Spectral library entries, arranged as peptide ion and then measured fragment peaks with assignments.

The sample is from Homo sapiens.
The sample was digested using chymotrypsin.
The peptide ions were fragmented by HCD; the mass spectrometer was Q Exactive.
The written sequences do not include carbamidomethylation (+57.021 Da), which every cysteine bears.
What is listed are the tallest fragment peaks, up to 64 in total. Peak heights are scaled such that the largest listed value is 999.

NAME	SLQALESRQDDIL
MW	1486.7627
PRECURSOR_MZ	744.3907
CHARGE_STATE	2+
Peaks
#1 120.081, 96
#2 129.102, 118
#3 132.102, 84 y1
#4 166.086, 70
#5 169.134, 56
#6 173.128, 420 a2
#7 187.071, 63
#8 199.180, 287
#9 200.103, 94 internal QA
#10 201.123, 291 b2
#11 216.098, 58
#12 227.175, 262 y2-H2O
#13 243.134, 71 internal LE
#14 245.186, 80 y2
#15 270.181, 67
#16 281.223, 71
#17 286.140, 142
#18 300.155, 74
#19 329.182, 296 b3
#20 356.220, 50
#21 371.229, 109
#22 382.210, 60 b4-H2O
#23 390.177, 105
#24 399.224, 199
#25 400.220, 242 b4
#26 413.238, 118
#27 415.253, 78
#28 416.258, 101
#29 467.287, 71
#30 484.313, 192
#31 488.250, 85
#32 488.712, 135
#33 512.311, 50
#34 513.236, 119
#35 513.306, 57 b5
#36 522.240, 113
#37 602.252, 108
#38 622.296, 54 b11^2
#39 635.326, 129 y11-H2O^2
#40 651.254, 78
#41 707.885, 77
#42 724.307, 149
#43 731.292, 163
#44 759.402, 63 y6
#45 780.298, 93
#46 811.339, 119
#47 844.379, 170
#48 846.431, 260 y7
#49 884.483, 131
#50 915.416, 161
#51 957.463, 67 y8-H2O
#52 958.417, 119
#53 975.474, 364 y8
#54 976.419, 999
#55 1026.450, 104
#56 1028.499, 50
#57 1043.477, 108
#58 1088.557, 291 y9
#59 1128.566, 62 b10
#60 1132.510, 84
#61 1159.595, 405 y10
#62 1243.590, 570 b11
#63 1261.563, 60
#64 1287.652, 99 y11
$$$$
Confidence: 0.99

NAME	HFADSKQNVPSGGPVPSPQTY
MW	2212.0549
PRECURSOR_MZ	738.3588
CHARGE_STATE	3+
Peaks
#1 136.076, 127 Y immonium
#2 157.097, 73 internal PS-CO
#3 167.081, 80 internal PS-H2O
#4 169.133, 119
#5 182.081, 342 y1
#6 185.092, 130 internal PS
#7 198.123, 121 internal PQ-CO
#8 226.118, 999 internal PQ
#9 257.139, 260 a2
#10 265.118, 102 y2-H2O
#11 283.128, 626 y2
#12 285.134, 578 b2
#13 299.134, 136 internal PSGG
#14 299.171, 148
#15 309.155, 164 internal PQT-H2O
#16 327.166, 437 internal PQT
#17 338.160, 89 b3-H2O
#18 382.208, 81
#19 393.175, 82 y3-H2O
#20 396.186, 72 internal PSGGP
#21 410.203, 305 internal PSPQ
#22 413.214, 91
#23 467.262, 316
#24 471.198, 219 b4
#25 473.202, 102
#26 490.229, 405 y4-H2O
#27 491.217, 237 y4-NH3
#28 493.239, 116
#29 495.256, 531 internal PSGGPV
#30 500.253, 151
#31 505.740, 108 b9-NH3^2
#32 508.240, 957 y4
#33 511.250, 170 internal PSPQT
#34 514.251, 207 b9^2
#35 558.229, 91 b5
#36 575.256, 100
#37 654.812, 104
#38 661.329, 99
#39 663.314, 249 b13^2
#40 674.312, 185 y6-H2O
#41 679.341, 193
#42 686.324, 75 b6
#43 692.324, 708 y6
#44 697.842, 88
#45 703.333, 81 b14-NH3^2
#46 711.840, 329 b14^2
#47 743.364, 86
#48 747.377, 506
#49 752.370, 118 b15-H2O^2
#50 752.864, 179 b15-NH3^2
#51 761.375, 959 b15^2
#52 839.419, 96
#53 844.410, 147 b17-H2O^2
#54 844.913, 173 b17-H2O^2 13C
#55 853.418, 280 b17^2
#56 904.450, 77
#57 928.429, 98 b8
#58 966.476, 97
#59 1010.476, 76 b9-NH3
#60 1027.494, 669 b9
#61 1168.565, 96 y12-H2O
#62 1186.570, 88 y12
#63 1211.584, 108 b11
#64 1521.746, 167 b15
$$$$
Confidence: 0.99

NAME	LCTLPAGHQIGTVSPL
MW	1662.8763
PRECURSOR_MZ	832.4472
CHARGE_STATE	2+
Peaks
#1 120.081, 26
#2 129.102, 59
#3 131.118, 52
#4 136.076, 27
#5 157.097, 42 internal SP-CO
#6 166.053, 75
#7 179.049, 44
#8 185.092, 109 internal SP
#9 199.180, 33
#10 215.139, 24 internal TL
#11 216.098, 25
#12 229.155, 999 y2
#13 257.095, 23
#14 266.080, 34
#15 266.149, 33 internal VSP-H2O
#16 274.122, 138 b2
#17 284.160, 98 internal VSP
#18 316.187, 279 y3
#19 357.159, 147 b3-H2O
#20 375.169, 158 b3
#21 442.247, 24
#22 443.187, 41
#23 470.244, 58 b4-H2O
#24 491.237, 48 internal PAGHQ
#25 544.320, 168
#26 557.268, 37
#27 604.321, 70 internal PAGHQI
#28 616.319, 33 b12-H2O^2
#29 633.265, 94
#30 661.346, 32
#31 685.386, 23
#32 704.339, 74
#33 706.097, 45
#34 706.435, 44
#35 732.333, 131
#36 744.379, 27
#37 749.361, 236
#38 762.391, 51
#39 814.385, 30
#40 843.449, 38
#41 850.421, 44 b8
#42 861.455, 75
#43 930.478, 87
#44 948.490, 138
#45 978.038, 27
#46 978.489, 94 b9
#47 1058.638, 68
#48 1091.566, 110 b10
#49 1124.158, 45
#50 1135.134, 40
#51 1148.589, 31 b11
#52 1158.618, 29 y12-H2O
#53 1162.602, 32
#54 1176.636, 191 y12
#55 1228.492, 34
#56 1231.614, 45 b12-H2O
#57 1249.635, 50 b12
#58 1304.662, 23
#59 1330.693, 88 b13-H2O
#60 1334.668, 29
#61 1348.705, 106 b13
#62 1390.758, 31 y14
#63 1417.724, 157 b14-H2O
#64 1435.739, 204 b14
$$$$
Confidence: 0.99

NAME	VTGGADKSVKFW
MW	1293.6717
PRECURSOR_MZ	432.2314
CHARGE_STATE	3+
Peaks
#1 120.081, 345 F immonium
#2 128.107, 148
#3 129.102, 999
#4 132.102, 76
#5 136.076, 130
#6 159.077, 45
#7 159.092, 164 W immonium
#8 165.054, 58
#9 166.086, 133
#10 173.128, 211 a2
#11 182.081, 90
#12 183.149, 110
#13 188.071, 260
#14 197.644, 65
#15 200.139, 31
#16 201.123, 107 b2
#17 203.085, 41
#18 203.121, 193
#19 203.139, 80
#20 205.097, 248 y1
#21 211.144, 52
#22 216.098, 50 internal TGG
#23 221.646, 40
#24 226.119, 56
#25 226.155, 34
#26 228.170, 130
#27 231.116, 155
#28 244.130, 35
#29 254.187, 40
#30 263.139, 42
#31 302.153, 77
#32 304.166, 61
#33 310.179, 39
#34 340.203, 51
#35 352.166, 167 y2
#36 367.233, 46
#37 402.162, 34
#38 405.263, 58
#39 419.243, 54
#40 445.738, 57
#41 447.275, 46
#42 480.266, 40 y3
#43 482.266, 42
#44 487.259, 61
#45 496.265, 112
#46 500.358, 37
#47 519.272, 43 y9^2
#48 547.786, 124 y10^2
#49 567.300, 34
#50 576.303, 31
#51 585.294, 55
#52 586.314, 35
#53 598.309, 168 y11^2
#54 615.309, 67
#55 636.349, 37
#56 666.360, 52 y5
#57 679.394, 35
#58 698.370, 59
#59 716.358, 51 b8
#60 717.352, 35
#61 743.409, 40
#62 844.452, 49
#63 890.472, 34
#64 909.475, 54 y7
$$$$
Confidence: 0.99

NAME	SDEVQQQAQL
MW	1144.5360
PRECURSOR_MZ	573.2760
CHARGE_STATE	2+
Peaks
#1 120.081, 60
#2 129.066, 103
#3 129.102, 627
#4 132.102, 282 y1
#5 136.076, 61
#6 146.092, 57
#7 157.061, 114
#8 175.071, 161 a2
#9 183.076, 97
#10 183.112, 60
#11 197.128, 108
#12 200.103, 374 internal QA
#13 201.124, 72 internal EV-CO
#14 203.066, 648 b2
#15 228.134, 89 internal VQ
#16 229.117, 73 internal EV
#17 239.114, 96
#18 240.098, 260
#19 242.150, 409 y2-H2O
#20 243.134, 402 y2-NH3
#21 245.077, 87 internal DE
#22 257.124, 302 internal QQ
#23 260.161, 236 y2
#24 304.113, 61 a3
#25 310.150, 69
#26 311.135, 230
#27 314.098, 80 b3-H2O
#28 314.171, 125 y3-NH3
#29 328.161, 206 internal QQA
#30 331.197, 67 y3
#31 332.109, 999 b3
#32 339.167, 65
#33 344.149, 154
#34 351.130, 72
#35 352.663, 80
#36 367.169, 75
#37 368.156, 262
#38 385.177, 187
#39 403.183, 127 a4
#40 408.180, 86
#41 413.168, 81 b4-H2O
#42 424.737, 59
#43 431.177, 380 b4
#44 438.210, 99
#45 439.193, 244
#46 441.247, 68 y4-H2O
#47 456.220, 128 internal QQQA
#48 459.255, 64 y4
#49 507.758, 78
#50 541.227, 60 b5-H2O
#51 552.281, 65
#52 559.235, 194 b5
#53 564.300, 80
#54 564.797, 106
#55 569.304, 130
#56 687.292, 143 b6
#57 697.364, 75
#58 720.370, 214
#59 756.425, 110
#60 798.321, 57 b7-NH3
#61 815.351, 147 b7
#62 848.463, 55
#63 868.378, 53 b8-H2O
#64 886.388, 113 b8
$$$$
Confidence: 0.99